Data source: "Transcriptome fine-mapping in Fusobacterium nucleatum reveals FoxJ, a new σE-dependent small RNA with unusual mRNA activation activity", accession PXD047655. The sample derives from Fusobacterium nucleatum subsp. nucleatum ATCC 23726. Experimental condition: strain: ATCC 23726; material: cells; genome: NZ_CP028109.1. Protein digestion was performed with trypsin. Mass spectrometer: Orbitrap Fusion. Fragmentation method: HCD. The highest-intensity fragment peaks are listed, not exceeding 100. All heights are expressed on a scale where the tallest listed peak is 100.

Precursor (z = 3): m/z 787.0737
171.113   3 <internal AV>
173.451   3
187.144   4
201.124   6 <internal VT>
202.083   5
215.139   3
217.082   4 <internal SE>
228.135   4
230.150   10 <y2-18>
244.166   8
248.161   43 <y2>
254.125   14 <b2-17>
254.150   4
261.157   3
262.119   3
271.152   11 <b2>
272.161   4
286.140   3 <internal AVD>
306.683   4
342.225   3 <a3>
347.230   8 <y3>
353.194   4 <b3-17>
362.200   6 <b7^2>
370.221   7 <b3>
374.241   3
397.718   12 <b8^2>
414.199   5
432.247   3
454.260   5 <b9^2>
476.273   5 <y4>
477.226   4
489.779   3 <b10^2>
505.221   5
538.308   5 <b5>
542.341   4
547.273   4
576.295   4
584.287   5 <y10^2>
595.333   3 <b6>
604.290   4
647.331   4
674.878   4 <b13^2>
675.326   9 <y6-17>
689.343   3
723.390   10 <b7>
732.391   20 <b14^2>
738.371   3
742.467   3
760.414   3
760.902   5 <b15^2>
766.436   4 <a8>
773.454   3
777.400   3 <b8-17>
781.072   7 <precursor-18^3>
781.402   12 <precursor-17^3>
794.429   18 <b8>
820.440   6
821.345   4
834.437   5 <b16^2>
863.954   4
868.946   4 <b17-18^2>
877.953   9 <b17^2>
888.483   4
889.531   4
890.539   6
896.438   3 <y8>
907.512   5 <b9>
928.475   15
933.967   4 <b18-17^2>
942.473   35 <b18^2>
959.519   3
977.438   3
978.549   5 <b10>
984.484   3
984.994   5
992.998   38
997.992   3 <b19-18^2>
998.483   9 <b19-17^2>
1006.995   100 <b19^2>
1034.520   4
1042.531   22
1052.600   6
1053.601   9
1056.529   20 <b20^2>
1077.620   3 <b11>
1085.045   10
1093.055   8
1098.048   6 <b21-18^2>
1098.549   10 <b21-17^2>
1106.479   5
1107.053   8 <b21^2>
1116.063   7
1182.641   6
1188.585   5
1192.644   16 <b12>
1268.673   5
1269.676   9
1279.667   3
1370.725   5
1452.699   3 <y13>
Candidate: NRVPAGQALAVDRDGFSEEVTK
Estimated confidence: very strong, 99%
Modifications: none
Formula: C100H163N31O35
Theoretical neutral mass: 2358.1928 Da
Mass error: +2.7 ppm
Share of listed intensity explained: 63%
Bonds covered: 19 of 21
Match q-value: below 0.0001
Protein: Methylenetetrahydrofolate--tRNA-(uracil-5-)-methyltransferase TrmFO (trmFO, Q8REM9)
Location: 86-107
Organism: Fusobacterium nucleatum
Neutral mass: 2358.199 Da